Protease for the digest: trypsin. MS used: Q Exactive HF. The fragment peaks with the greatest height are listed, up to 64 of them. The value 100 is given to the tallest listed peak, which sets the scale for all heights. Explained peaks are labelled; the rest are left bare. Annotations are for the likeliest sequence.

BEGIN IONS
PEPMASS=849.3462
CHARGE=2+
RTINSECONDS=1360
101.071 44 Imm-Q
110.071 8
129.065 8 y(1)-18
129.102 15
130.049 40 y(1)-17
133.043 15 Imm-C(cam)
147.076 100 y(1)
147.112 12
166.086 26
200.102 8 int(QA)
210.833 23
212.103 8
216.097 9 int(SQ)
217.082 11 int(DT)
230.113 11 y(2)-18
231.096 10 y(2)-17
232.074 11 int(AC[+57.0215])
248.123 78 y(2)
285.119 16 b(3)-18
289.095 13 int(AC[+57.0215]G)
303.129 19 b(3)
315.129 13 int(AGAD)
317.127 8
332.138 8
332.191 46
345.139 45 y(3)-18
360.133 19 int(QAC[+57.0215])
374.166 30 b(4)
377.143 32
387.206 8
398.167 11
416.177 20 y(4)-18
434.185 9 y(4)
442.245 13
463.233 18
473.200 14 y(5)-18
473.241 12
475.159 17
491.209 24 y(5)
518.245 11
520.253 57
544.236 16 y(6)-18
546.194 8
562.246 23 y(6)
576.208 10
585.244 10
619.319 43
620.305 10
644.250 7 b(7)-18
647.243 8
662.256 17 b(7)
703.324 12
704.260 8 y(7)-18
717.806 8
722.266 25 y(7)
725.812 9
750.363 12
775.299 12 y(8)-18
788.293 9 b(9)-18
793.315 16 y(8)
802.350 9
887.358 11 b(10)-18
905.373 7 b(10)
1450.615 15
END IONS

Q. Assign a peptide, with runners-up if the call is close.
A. SSQAC[+57.0215]GAGSVAC[+57.0215]AGADTQ (prob. 99%)